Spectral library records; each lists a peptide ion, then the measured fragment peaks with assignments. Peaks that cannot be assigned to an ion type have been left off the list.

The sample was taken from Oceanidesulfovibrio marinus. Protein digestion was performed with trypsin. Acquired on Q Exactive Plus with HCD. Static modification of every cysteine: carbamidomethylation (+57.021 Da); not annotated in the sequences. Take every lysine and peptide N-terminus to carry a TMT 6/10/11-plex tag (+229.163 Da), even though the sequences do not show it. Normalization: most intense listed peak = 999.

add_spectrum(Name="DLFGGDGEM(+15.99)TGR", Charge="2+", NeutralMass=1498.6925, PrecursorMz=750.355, peak_list={
    158.092: (20, "y1-NH3+"),
    175.119: (32, "y1+"),
    215.114: (11, "y2-NH3+"),
    230.170: (58, "intact tag"),
    232.140: (16, "y2+"),
    316.161: (27, "y3-NH3+"),
    345.196: (77, "b1+"),
    416.225: (21, "y4-CH4SO+"),
    430.286: (18, "a2+"),
    458.280: (41, "b2+"),
    480.222: (13, "y4+"),
    577.356: (18, "a3+"),
    602.288: (68, "y6-CH4SO+"),
    605.349: (35, "b3+"),
    662.369: (12, "b4+"),
    666.285: (53, "y6+"),
    718.354: (999, "precursor-CH4SO++"),
    741.344: (33, "precursor-H2O++"),
    831.360: (16, "y9-CH4SO+"),
    834.418: (93, "b6+"),
    978.423: (17, "y10-CH4SO+"),
    992.483: (11, "a8+"),
    1020.482: (26, "b8+"),
    1042.429: (11, "y10+"),
    1091.512: (19, "y11-CH4SO+")
})
Confidence: secure, 99%

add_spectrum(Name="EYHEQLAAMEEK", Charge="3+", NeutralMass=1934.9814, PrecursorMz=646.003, peak_list={
    101.071: (51, "immonium Q"),
    102.055: (23, "immonium E"),
    110.071: (40, "immonium H"),
    230.170: (120, "intact tag"),
    258.108: (25, "EQ internal"),
    330.171: (136, "b3++"),
    359.212: (38, "b1+"),
    376.275: (181, "y1+"),
    394.692: (231, "b4++"),
    449.716: (32, "b5-H2O++"),
    458.721: (999, "b5++"),
    505.318: (191, "y2+"),
    506.258: (29, "b6-H2O++"),
    506.753: (30, "b6-NH3++"),
    515.263: (413, "b6++"),
    522.275: (59, "b2+"),
    542.270: (33, "b7-NH3++"),
    550.782: (352, "b7++"),
    586.300: (152, "b8++"),
    616.350: (38, "y3-H2O+"),
    631.339: (24, "a3+"),
    634.360: (257, "y3+"),
    659.334: (99, "b3+"),
    765.400: (240, "y4+"),
    788.376: (111, "b4+"),
    836.437: (250, "y5+"),
    907.474: (179, "y6+"),
    916.436: (36, "b5+"),
    1020.560: (54, "y7+")
})
Confidence: secure, 99%

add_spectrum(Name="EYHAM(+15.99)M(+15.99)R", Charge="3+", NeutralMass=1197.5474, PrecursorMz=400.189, peak_list={
    110.072: (999, "immonium H"),
    112.087: (166, "immonium R-NH3"),
    158.092: (130, "y1-NH3+"),
    175.119: (805, "y1+"),
    230.170: (694, "intact tag"),
    330.171: (399, "b3++"),
    359.212: (350, "b1+"),
    378.857: (578, "precursor-CH4SO+++"),
    476.228: (251, "y4-CH4SO+"),
    522.276: (564, "b2+")
})
Confidence: probable, 95%